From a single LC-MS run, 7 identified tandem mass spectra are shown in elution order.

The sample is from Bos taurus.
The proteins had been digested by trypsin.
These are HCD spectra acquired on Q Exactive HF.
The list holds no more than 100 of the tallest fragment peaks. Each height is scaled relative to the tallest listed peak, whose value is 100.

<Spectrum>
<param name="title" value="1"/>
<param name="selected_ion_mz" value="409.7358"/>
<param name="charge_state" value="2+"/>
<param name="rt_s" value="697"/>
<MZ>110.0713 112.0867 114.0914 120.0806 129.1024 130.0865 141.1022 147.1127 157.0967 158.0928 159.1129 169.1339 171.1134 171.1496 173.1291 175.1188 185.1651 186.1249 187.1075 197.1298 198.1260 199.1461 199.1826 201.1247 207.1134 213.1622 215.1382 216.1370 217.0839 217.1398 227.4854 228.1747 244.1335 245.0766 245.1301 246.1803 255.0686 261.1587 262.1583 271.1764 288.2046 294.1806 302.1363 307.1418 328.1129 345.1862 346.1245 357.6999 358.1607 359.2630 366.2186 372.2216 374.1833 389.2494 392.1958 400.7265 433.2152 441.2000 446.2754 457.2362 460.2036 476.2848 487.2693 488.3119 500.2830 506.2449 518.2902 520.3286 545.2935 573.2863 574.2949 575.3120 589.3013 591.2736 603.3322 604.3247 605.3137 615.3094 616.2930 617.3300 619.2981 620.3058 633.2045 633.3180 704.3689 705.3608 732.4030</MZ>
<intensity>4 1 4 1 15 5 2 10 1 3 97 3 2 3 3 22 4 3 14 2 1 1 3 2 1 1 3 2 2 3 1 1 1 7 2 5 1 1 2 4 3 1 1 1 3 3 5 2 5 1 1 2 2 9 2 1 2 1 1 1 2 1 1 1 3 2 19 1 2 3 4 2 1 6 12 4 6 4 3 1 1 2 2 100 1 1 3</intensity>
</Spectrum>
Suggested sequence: SKDELVK (highly likely)
Precursor mass error: +3.1 ppm
Bonds covered: 6 of 6
Termini: one end was not made by the enzyme
Ion assignments: 129.1024 (y1-H2O), 603.3322 (y5), 147.1127 (y1), 246.1803 (y2), 130.0865 (y1-NH3), 573.2863 (b5), 545.2935 (a5), 216.1370 (b2), 357.6999 (y6-NH3²⁺), 460.2036 (b4), 359.2630 (y3), 400.7265 (prec-H2O²⁺), 366.2186 (y6²⁺), 488.3119 (y4), 198.1260 (b2-H2O)

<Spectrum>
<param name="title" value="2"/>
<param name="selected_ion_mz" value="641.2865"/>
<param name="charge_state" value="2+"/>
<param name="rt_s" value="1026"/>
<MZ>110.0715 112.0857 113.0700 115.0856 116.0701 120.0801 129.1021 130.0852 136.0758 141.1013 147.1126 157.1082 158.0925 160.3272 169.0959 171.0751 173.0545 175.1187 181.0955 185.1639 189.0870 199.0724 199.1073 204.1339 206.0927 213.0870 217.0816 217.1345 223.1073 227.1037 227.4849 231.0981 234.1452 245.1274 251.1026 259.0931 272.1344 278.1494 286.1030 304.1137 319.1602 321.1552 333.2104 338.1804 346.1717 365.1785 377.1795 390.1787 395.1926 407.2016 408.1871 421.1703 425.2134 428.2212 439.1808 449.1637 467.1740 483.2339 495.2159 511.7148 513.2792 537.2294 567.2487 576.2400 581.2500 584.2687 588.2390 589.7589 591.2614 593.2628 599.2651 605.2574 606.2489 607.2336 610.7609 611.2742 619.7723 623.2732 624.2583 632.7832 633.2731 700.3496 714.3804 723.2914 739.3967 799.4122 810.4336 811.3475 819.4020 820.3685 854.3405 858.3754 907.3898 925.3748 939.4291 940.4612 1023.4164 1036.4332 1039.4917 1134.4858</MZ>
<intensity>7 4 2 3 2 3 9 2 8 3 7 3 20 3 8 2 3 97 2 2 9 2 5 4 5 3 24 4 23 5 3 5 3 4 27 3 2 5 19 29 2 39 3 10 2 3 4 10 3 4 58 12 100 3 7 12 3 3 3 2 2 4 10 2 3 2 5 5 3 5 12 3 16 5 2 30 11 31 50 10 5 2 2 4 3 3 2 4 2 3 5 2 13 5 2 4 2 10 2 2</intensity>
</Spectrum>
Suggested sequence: FPESC[Carbamidomethyl]QEEVR picked at isotope +1 (highly likely)
Bonds covered: 5 of 9
Ion assignments: 175.1187 (y1), 158.0925 (y1-NH3), 907.3898 (y7), 1036.4332 (y8), 567.2487 (y9²⁺), 217.1345 (a2), 112.0857 (R-NH3 immonium), 245.1274 (b2), 120.0801 (F immonium), 157.1082 (y1-H2O), 820.3685 (y6), 346.1717 (a3)

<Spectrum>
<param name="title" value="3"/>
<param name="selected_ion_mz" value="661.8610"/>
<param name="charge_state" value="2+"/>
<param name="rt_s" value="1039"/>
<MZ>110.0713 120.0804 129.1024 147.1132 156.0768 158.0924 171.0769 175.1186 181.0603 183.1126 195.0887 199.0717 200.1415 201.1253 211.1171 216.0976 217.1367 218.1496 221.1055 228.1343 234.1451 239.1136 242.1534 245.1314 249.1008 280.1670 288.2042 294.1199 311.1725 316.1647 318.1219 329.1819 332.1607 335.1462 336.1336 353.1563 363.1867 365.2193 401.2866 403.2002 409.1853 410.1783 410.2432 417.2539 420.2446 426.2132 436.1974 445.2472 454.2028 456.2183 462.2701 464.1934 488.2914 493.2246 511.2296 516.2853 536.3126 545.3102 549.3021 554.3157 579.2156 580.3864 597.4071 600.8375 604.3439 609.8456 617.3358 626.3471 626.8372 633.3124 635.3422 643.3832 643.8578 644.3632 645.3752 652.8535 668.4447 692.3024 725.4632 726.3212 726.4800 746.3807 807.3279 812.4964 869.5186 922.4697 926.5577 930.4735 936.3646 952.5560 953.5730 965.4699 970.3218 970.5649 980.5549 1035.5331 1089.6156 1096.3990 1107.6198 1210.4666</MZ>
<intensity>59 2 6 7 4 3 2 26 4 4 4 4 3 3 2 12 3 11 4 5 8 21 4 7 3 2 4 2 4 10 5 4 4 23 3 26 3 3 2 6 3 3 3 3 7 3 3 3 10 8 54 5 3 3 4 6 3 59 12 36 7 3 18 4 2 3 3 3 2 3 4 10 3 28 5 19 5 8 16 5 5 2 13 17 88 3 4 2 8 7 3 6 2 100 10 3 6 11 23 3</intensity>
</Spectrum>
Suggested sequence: SQHTGSGAPVLLR (almost certain)
Precursor mass error: -2.1 ppm
Bonds covered: 10 of 12
Termini: one end was not made by the enzyme
Ion assignments: 970.5649 (y10), 869.5186 (y9), 545.3102 (y11-H2O²⁺), 110.0713 (H immonium), 554.3157 (y11²⁺), 353.1563 (b3), 175.1186 (y1), 335.1462 (b3-H2O), 1107.6198 (y11), 239.1136 (internal HT), 652.8535 (prec-H2O²⁺), 597.4071 (y5), 812.4964 (y8), 725.4632 (y7), 216.0976 (b2), 454.2028 (b4), 952.5560 (y10-H2O), 1089.6156 (y11-H2O), 668.4447 (y6), 726.3212 (b8), 199.0717 (b2-NH3), 288.2042 (y2), 511.2296 (b5), 336.1336 (b3-NH3), 158.0924 (y1-NH3), 436.1974 (b4-H2O), 580.3864 (y5-NH3), 401.2866 (y3), 211.1171 (internal HT-CO)

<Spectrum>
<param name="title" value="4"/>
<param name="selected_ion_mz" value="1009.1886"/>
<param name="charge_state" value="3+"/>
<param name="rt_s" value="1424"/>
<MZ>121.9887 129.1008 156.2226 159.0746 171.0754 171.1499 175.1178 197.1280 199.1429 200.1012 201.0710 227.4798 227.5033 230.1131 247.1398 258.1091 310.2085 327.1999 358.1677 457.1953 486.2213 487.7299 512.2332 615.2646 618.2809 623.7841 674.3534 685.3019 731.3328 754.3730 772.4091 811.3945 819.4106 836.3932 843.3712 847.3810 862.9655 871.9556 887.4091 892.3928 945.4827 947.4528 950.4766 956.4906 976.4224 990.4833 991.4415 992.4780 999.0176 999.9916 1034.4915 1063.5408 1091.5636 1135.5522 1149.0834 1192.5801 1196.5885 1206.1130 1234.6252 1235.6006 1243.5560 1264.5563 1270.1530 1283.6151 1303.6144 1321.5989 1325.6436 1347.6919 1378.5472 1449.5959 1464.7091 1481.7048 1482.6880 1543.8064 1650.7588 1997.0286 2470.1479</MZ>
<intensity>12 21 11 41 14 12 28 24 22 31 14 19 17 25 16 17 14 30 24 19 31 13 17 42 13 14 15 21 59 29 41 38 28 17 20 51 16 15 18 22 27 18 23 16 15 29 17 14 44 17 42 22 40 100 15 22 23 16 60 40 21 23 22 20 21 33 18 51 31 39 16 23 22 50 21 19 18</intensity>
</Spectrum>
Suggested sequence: SAAQQELDGKPASPTPVIVTSQTANKEEK picked at isotope +1 (almost certain)
Bonds covered: 18 of 28
Ion assignments: 1135.5522 (y10), 1234.6252 (y11), 1347.6919 (y12), 1543.8064 (y14), 999.0176 (y19²⁺), 615.2646 (b6), 1034.4915 (y9), 772.4091 (y14²⁺), 159.0746 (b2), 1091.5636 (y21²⁺), 486.2213 (b5), 819.4106 (y7), 945.4827 (b19²⁺), 230.1131 (b3), 358.1677 (b4), 1196.5885 (b12), 950.4766 (y18²⁺), 1481.7048 (b15), 1270.1530 (y24²⁺), 129.1008 (y1-H2O), 843.3712 (b8), 1283.6151 (b13), 1997.0286 (y19), 457.1953 (internal AQQE), 1325.6436 (y25-NH3²⁺), 947.4528 (y8), 674.3534 (y12²⁺), 1149.0834 (y22²⁺), 310.2085 (internal PVI)

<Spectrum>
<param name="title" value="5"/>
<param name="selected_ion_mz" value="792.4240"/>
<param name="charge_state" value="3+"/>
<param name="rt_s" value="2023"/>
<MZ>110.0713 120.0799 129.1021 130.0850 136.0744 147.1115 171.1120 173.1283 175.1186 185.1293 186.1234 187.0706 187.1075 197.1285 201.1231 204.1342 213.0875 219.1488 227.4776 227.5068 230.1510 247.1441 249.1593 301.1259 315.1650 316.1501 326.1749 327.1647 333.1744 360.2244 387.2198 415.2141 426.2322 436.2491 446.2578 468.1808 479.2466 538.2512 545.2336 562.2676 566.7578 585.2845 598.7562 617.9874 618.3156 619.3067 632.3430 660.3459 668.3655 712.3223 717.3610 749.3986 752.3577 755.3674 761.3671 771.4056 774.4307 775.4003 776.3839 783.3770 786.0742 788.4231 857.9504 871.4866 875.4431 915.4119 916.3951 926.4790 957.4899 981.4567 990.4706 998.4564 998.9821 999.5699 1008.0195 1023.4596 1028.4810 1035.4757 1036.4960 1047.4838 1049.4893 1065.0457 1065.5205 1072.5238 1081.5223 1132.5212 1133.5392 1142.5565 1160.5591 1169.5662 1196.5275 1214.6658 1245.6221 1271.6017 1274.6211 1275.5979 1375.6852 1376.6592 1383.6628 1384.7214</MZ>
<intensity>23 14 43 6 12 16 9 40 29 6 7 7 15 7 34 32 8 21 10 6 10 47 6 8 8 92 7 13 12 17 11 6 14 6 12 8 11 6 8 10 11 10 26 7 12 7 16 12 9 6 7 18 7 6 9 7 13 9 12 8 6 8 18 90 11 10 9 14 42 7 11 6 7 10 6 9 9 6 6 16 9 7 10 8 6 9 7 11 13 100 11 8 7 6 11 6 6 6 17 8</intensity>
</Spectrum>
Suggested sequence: VFIYHGSAN[Deamidated]GINTKPTQVLEGK picked at isotope +1 (highly likely)
Bonds covered: 17 of 21
Ion assignments: 316.1501 (y3-NH3), 871.4866 (y8), 247.1441 (b2), 129.1021 (y1-H2O), 204.1342 (y2), 110.0713 (H immonium), 219.1488 (a2), 857.9504 (y17²⁺), 360.2244 (b3), 147.1115 (y1), 1047.4838 (b10), 187.1075 (y2-NH3), 926.4790 (y18²⁺), 120.0799 (F immonium), 426.2322 (internal PTQV), 774.4307 (y7), 1160.5591 (b11), 327.1647 (internal PTQ), 136.0744 (Y immonium), 446.2578 (y4), 333.1744 (y3), 660.3459 (b5), 990.4706 (b9), 875.4431 (b8), 1274.6211 (b12), 1142.5565 (b11-H2O), 230.1510 (internal TK), 999.5699 (y9), 171.1120 (internal GI), 315.1650 (y3-H2O), 301.1259 (internal YH), 1214.6658 (y11), 187.0706 (internal AN[Deamidated]), 186.1234 (y2-H2O), 717.3610 (b6), 436.2491 (y8²⁺), 1008.0195 (y19²⁺), 1375.6852 (b13), 786.0742 (prec-H2O³⁺), 130.0850 (y1-NH3)

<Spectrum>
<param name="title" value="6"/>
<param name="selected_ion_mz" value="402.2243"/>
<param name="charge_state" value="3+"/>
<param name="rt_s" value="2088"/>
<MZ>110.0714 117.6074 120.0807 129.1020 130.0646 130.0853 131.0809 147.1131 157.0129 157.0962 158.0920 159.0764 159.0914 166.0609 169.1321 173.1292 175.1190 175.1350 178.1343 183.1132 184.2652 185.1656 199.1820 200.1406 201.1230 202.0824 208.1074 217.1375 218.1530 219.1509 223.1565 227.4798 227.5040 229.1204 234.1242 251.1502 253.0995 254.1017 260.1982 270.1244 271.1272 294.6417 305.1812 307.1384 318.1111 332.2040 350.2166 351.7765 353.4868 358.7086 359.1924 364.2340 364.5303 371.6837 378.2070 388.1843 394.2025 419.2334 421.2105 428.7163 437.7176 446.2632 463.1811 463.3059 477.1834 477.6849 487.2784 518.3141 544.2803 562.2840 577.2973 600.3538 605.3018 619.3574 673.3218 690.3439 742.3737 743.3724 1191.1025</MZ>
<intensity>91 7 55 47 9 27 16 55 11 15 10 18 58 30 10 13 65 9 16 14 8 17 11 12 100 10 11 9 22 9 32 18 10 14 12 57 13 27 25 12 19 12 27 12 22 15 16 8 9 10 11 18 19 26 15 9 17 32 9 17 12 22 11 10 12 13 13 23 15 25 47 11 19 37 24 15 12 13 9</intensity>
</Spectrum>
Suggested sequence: LHLVHWNSAK (almost certain)
Precursor mass error: -0.2 ppm
Bonds covered: 8 of 9
Termini: one end was not made by the enzyme
Ion assignments: 201.1230 (y2-NH3), 110.0714 (H immonium), 159.0914 (W immonium), 251.1502 (b2), 147.1131 (y1), 129.1020 (y1-H2O), 223.1565 (a2), 130.0853 (y1-NH3), 305.1812 (y3), 371.6837 (y6²⁺), 218.1530 (y2), 364.5303 (y9³⁺), 605.3018 (y5), 364.2340 (b3), 350.2166 (internal HLV), 487.2784 (internal HLVH), 294.6417 (y5-NH3²⁺), 200.1406 (y2-H2O), 742.3737 (y6), 600.3538 (b5), 463.3059 (b4)

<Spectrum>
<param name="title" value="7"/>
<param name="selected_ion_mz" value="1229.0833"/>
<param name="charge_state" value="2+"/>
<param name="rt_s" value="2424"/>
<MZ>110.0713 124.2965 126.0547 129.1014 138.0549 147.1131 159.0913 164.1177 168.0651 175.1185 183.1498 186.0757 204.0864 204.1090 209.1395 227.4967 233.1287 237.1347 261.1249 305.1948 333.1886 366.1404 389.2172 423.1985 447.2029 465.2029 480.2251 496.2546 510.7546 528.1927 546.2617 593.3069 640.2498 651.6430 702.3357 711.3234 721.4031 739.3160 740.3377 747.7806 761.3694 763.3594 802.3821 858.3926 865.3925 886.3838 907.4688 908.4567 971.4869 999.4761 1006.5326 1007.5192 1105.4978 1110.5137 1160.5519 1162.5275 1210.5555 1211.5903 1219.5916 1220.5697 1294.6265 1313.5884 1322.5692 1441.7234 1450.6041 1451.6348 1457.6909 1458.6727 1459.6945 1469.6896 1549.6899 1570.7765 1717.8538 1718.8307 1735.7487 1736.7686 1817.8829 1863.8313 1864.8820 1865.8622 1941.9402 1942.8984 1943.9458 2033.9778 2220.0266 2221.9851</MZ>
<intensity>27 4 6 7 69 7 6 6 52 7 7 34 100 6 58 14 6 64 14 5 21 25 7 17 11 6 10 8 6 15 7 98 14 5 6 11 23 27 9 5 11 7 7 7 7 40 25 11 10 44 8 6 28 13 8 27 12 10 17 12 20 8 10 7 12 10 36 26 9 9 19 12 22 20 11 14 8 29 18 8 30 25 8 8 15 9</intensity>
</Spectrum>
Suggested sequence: HVGEGC[Carbamidomethyl]VFIYC[Carbamidomethyl]QVGEKPYWK picked at isotope +1 (almost certain)
Bonds covered: 16 of 19
Ion assignments: 593.3069 (y4), 237.1347 (b2), 209.1395 (a2), 999.4761 (b9), 886.3838 (b8), 1457.6909 (y11), 1863.8313 (b16), 110.0713 (H immonium), 1162.5275 (b10), 739.3160 (b7), 1942.8984 (b17-H2O), 907.4688 (y7), 721.4031 (y5), 1717.8538 (y13), 333.1886 (y2), 1294.6265 (y10), 1549.6899 (b13), 423.1985 (b4), 1219.5916 (prec-H2O²⁺), 2220.0266 (y18), 261.1249 (internal PY), 640.2498 (b6), 1110.5137 (y18²⁺), 1450.6041 (b12), 1570.7765 (y12), 1735.7487 (b15), 711.3234 (a7), 447.2029 (internal PYW), 480.2251 (b5), 1322.5692 (b11), 2033.9778 (y16), 1006.5326 (y8), 496.2546 (y3), 129.1014 (y1-H2O), 389.2172 (internal KPY), 147.1131 (y1), 858.3926 (a8), 159.0913 (W immonium), 233.1287 (internal PY-CO)